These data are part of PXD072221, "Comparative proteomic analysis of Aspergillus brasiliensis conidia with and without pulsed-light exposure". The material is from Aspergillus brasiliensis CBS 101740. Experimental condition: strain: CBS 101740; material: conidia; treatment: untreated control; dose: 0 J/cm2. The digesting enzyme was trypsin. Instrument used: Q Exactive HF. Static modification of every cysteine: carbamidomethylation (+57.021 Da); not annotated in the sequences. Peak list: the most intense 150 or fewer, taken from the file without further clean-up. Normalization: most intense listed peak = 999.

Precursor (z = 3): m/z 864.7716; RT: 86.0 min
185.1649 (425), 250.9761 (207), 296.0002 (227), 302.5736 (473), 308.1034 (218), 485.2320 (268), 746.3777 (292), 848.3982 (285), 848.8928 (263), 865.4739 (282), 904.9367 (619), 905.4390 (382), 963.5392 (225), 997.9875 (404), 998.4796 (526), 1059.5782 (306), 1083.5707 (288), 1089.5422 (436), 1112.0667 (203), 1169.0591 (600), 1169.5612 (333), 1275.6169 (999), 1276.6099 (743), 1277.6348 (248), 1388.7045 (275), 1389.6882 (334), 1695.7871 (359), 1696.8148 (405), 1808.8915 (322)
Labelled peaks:
y6: 746.3777
y9: 1089.5422
y11: 1275.6169
y12: 1388.7045
y14: 1695.7871
y14++: 848.3982
y15: 1808.8915
y15++: 904.9367
y17++: 997.9875
y21++: 1169.0591
b6: 485.2320
internal FC: 308.1034
y14++ isotope: 848.8928
y15++ isotope: 905.4390
y21++ isotope: 1169.5612
y11 isotope: 1276.6099
Match: AAIDGGLSVIFCIGETLEEREANK
Conf.: very likely
Mods: only the fixed ones | Molecular formula: C111H182N30O39S | Calculated monoisotopic mass: 2591.2901 Da | Precursor mass error: +1.1 ppm | Bond coverage: 9 of 23 | From protein: Triosephosphate isomerase (ASPBRDRAFT_165916, A0A1L9UZR2) | Position in protein: 114-137 | Protein's organism: Aspergillus brasiliensis | Measured neutral mass: 2591.293 Da | Order not shown by the fragments: A1-I3, D4-G6, S8-V9, F11-C12, G14-E15, T16-E18, E19-K24